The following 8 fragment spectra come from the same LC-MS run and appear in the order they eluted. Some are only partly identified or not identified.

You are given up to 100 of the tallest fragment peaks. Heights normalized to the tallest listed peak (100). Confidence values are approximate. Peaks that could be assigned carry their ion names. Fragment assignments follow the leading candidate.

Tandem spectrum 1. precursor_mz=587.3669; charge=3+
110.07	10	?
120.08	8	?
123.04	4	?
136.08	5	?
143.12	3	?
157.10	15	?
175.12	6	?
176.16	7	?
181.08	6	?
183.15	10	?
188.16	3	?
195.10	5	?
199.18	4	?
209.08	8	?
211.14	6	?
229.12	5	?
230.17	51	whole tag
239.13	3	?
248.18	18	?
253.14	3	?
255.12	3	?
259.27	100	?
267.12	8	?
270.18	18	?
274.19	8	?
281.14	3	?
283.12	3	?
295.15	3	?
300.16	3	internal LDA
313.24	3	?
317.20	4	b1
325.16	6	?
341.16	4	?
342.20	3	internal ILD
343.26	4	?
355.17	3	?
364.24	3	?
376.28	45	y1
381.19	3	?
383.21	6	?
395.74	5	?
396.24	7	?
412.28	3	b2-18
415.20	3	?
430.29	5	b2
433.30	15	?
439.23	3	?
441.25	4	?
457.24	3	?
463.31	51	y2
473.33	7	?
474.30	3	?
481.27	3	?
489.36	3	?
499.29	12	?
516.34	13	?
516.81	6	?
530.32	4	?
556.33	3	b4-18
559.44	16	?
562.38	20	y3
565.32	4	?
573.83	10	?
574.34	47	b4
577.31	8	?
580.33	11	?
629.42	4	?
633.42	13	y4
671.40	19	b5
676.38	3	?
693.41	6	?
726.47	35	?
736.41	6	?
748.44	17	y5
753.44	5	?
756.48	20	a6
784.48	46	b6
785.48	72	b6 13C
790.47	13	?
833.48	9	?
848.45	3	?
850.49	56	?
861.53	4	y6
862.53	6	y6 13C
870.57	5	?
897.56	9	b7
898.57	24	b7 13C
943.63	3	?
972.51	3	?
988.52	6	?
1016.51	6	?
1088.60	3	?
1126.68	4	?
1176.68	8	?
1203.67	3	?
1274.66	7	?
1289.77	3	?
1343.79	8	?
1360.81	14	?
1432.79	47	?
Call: (+229.16)-SLSGPLILDAVSK(+229.16) at M+2 (confidence 99%)
Backbone bonds with an ion: 11 of 12; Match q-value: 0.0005; Observed mass: 1759.079 Da (M+2 peak)

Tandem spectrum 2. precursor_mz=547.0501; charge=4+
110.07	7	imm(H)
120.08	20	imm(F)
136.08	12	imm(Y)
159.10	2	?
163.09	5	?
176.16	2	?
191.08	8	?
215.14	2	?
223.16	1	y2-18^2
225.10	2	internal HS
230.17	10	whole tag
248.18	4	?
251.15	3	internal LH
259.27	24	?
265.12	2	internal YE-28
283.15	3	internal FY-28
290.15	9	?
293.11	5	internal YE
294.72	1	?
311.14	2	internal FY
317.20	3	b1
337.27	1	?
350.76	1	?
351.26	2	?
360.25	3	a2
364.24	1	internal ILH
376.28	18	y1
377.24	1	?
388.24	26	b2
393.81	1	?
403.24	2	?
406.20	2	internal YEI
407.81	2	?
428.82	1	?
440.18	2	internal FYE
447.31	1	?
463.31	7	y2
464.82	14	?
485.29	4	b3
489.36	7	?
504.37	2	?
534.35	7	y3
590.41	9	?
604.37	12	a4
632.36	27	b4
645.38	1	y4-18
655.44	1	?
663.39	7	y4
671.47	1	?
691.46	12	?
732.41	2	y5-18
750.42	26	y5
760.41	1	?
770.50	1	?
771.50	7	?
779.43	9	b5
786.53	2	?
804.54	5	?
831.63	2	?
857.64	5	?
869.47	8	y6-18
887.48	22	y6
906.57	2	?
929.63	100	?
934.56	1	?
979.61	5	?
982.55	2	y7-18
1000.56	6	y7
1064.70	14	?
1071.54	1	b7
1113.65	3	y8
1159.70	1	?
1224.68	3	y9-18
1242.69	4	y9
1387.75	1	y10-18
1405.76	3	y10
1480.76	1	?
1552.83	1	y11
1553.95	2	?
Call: (+229.16)-SAPFFYEILHSEASK(+229.16) at M+1 (confidence 99%)
Backbone bonds with an ion: 14 of 14; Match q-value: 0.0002; Observed mass: 2184.171 Da (M+1 peak)

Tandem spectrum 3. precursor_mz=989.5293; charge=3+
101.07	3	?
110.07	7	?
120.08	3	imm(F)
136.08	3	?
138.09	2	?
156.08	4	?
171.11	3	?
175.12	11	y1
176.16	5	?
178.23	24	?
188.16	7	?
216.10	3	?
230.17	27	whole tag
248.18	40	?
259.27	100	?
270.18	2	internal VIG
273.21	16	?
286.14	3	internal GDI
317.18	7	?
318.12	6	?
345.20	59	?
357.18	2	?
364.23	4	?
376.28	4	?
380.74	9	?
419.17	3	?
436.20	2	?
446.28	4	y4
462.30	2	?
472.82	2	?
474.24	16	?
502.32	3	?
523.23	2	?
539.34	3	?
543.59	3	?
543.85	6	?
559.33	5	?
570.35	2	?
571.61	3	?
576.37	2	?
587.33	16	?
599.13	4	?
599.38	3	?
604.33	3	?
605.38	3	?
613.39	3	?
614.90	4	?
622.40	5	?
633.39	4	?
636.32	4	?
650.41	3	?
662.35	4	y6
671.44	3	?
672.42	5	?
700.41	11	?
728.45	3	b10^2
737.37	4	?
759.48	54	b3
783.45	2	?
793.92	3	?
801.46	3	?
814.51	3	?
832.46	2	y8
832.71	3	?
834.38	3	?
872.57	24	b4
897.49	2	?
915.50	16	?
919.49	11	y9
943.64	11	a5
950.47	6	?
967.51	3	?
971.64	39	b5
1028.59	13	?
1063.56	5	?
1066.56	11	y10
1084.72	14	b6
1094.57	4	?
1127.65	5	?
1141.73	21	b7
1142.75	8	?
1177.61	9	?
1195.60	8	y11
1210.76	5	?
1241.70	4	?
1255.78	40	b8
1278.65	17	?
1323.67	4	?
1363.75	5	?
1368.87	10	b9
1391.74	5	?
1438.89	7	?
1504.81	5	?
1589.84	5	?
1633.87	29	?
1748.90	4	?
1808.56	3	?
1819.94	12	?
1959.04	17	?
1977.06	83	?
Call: (+229.16)-K(+229.16)GDIVIGNLSWQ(+0.98)EFSAVSESALR at M+1 (confidence 80%)
Observed mass: 2965.566 Da (M+1 peak)

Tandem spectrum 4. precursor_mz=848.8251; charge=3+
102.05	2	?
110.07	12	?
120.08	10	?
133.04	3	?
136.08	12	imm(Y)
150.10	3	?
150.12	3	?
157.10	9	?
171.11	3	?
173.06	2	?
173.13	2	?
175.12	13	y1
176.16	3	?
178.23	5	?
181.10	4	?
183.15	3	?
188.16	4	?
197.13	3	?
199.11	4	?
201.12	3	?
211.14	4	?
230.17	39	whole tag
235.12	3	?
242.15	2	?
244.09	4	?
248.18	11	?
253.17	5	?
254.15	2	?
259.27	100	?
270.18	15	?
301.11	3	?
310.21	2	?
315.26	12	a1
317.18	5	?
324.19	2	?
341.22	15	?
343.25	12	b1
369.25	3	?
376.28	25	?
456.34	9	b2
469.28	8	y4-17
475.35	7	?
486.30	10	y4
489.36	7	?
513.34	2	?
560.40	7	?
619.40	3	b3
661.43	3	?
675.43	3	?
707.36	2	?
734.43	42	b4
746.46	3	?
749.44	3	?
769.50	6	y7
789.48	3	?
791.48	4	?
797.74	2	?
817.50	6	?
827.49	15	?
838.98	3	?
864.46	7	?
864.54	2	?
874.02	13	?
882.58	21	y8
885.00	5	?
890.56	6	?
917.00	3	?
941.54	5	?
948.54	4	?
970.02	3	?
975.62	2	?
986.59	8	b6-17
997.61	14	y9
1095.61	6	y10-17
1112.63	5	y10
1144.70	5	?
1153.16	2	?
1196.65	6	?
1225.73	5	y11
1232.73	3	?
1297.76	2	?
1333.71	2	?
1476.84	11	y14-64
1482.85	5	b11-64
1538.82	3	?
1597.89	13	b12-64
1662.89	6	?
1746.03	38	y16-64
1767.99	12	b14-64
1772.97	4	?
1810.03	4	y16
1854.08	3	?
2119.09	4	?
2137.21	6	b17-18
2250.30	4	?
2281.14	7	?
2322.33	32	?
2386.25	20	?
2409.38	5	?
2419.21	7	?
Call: (+229.16)-IIYDLRPM(+15.99)ALDDLGLIPTLR at M+1 (confidence 98%)
Backbone bonds with an ion: 11 of 19; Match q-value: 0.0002; Observed mass: 2543.453 Da (M+1 peak)

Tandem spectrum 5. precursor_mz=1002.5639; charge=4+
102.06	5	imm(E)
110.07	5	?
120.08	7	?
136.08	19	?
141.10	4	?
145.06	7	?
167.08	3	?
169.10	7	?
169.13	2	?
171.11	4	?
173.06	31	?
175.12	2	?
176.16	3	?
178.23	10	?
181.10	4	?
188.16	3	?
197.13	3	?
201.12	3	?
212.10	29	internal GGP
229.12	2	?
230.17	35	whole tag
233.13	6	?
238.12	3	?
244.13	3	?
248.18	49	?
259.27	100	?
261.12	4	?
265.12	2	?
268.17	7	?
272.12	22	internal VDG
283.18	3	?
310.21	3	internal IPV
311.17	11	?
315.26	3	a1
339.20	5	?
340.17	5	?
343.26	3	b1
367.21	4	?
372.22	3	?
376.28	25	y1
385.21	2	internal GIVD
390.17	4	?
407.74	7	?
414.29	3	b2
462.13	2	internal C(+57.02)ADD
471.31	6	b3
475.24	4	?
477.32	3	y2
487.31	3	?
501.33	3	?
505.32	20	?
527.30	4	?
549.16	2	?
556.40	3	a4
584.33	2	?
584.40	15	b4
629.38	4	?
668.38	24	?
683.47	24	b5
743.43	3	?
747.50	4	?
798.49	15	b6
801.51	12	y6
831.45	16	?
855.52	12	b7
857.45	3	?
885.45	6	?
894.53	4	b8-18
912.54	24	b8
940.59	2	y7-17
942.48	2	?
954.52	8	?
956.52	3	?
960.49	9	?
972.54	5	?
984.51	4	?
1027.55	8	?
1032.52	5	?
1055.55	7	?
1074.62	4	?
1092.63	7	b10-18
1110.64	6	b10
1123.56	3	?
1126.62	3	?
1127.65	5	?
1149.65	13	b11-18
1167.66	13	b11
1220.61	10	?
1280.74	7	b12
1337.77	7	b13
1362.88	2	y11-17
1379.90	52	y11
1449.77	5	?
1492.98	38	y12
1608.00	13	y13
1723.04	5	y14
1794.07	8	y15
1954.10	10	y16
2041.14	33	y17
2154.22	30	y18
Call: (+229.16)-IAGIVDGGPTGIGVESTVLSC(+57.02)ADDIPVLLRPGGITK(+229.16) at M+1 (confidence 99%)
Backbone bonds with an ion: 23 of 35; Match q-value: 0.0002; Observed mass: 4006.226 Da (M+1 peak)

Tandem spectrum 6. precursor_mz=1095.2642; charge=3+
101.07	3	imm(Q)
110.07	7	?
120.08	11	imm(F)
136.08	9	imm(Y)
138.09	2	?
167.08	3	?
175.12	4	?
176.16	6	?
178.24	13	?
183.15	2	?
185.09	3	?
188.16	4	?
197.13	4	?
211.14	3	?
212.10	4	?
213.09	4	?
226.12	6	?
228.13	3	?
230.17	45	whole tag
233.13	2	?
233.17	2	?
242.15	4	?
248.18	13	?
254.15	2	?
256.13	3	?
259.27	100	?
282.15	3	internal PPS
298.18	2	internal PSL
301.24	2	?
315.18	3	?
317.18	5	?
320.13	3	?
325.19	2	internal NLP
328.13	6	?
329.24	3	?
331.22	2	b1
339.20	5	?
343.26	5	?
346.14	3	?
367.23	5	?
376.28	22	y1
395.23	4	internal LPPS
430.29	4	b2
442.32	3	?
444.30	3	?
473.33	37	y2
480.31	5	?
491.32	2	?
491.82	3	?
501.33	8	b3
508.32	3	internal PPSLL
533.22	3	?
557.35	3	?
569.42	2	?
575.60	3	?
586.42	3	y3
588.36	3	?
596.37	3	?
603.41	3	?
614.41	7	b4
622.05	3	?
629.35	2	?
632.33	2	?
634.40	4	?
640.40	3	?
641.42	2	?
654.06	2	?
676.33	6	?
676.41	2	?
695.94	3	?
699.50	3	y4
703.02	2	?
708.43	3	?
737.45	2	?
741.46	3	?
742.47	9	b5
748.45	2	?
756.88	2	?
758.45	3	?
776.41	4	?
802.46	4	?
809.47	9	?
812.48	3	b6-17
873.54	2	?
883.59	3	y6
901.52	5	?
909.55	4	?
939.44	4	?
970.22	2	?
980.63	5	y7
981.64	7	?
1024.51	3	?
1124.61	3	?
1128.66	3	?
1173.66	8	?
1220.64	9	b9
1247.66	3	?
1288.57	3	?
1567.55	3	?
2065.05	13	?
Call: (+229.16)-TVAIQSFEDLGYFC(+57.02)VDNLPPSLLPK(+229.16) at M+2 (confidence 95%)
Backbone bonds with an ion: 12 of 24; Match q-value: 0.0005; Observed mass: 3282.771 Da (M+2 peak)

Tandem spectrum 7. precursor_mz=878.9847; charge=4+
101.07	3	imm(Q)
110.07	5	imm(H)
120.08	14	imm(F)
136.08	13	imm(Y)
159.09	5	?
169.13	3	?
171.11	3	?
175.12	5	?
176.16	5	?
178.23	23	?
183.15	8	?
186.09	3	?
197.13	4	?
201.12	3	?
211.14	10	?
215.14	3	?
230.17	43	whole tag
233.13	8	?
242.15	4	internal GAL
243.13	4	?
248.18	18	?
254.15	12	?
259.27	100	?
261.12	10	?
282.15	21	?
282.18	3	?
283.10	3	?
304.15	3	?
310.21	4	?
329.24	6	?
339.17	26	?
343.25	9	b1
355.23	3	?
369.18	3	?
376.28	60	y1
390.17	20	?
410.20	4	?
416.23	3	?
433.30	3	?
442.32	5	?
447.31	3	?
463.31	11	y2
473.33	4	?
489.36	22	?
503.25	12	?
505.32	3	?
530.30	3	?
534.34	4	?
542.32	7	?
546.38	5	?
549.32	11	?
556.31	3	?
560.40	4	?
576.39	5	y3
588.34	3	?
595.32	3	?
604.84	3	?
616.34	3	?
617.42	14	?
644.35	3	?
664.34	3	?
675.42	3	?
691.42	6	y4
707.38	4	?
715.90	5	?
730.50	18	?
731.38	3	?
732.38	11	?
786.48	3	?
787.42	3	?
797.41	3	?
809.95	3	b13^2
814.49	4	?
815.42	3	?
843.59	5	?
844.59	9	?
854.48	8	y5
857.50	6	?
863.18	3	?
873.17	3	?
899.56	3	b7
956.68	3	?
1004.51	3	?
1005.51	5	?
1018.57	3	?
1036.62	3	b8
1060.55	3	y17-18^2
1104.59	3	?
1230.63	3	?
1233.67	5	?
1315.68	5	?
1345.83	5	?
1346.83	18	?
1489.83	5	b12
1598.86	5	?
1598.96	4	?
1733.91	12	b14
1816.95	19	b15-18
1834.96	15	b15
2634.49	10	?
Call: (+229.16)-IPGFAAIHPLQDEDTVQGALELLYDLSK(+229.16) at M+1 (confidence 85%)
Backbone bonds with an ion: 12 of 27; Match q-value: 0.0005; Observed mass: 3511.910 Da (M+1 peak)

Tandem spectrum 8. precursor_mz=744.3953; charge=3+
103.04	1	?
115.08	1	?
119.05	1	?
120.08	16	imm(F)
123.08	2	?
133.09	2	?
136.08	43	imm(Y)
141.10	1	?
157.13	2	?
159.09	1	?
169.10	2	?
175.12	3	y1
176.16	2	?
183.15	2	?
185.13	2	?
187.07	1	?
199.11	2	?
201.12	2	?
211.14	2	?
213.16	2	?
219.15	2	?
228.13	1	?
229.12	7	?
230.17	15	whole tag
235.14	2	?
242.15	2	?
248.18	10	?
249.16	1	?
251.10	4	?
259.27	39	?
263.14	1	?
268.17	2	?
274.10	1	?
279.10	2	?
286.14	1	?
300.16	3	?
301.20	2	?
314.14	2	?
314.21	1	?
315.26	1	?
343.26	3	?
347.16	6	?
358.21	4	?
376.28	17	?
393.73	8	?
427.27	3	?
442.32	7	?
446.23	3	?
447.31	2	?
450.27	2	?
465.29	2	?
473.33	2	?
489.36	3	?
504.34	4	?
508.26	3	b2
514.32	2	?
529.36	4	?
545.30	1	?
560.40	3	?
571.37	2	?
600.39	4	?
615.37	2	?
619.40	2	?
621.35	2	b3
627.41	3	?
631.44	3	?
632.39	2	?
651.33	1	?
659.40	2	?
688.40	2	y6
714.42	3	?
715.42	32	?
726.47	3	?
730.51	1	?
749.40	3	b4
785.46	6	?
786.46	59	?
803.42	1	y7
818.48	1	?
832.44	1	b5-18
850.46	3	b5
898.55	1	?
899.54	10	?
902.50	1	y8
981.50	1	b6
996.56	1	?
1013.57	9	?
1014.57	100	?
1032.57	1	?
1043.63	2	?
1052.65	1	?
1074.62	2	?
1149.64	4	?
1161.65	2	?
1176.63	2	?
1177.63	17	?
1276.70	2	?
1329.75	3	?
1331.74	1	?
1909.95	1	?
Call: (+229.16)-YDIQTMFSLVDSIIAER at M+1 (confidence 70%)
Observed mass: 2230.164 Da (M+1 peak)

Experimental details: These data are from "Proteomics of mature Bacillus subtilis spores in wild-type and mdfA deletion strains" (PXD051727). This sample is of Bacillus subtilis PY79 origin. The study asks how metabolic differentiation during sporulation, which depends on the mdfA (yjbA) gene, affects the proteome of mature Bacillus subtilis spores. Wild-type and mdfA deletion spores were labelled with two TMT10plex tags (129C and 130N), combined, and split into eight high-pH reversed-phase fractions. Conditions of this sample: strain: PY79; material: mature spores; extract: high pH reversed-phase peptide fraction; fraction: 6. The peptides come from proteins digested with trypsin. The instrument was Orbitrap Fusion.